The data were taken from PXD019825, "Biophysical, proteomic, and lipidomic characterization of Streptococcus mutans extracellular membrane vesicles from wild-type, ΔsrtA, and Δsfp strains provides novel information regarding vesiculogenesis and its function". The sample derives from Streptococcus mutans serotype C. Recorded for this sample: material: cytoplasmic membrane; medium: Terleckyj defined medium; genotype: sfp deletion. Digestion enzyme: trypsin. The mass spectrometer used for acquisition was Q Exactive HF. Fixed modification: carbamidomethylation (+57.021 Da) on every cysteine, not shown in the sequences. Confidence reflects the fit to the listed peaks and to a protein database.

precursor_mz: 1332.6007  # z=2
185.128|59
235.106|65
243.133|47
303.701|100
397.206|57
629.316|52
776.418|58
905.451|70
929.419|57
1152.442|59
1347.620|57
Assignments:
m/z 929.419: y7
m/z 185.128: b2
m/z 1152.442: b10
m/z 397.206: b4-H2O
Top candidate: ALTECATM[Oxidation]EEVLELEKEYIDFD
Probability: 60%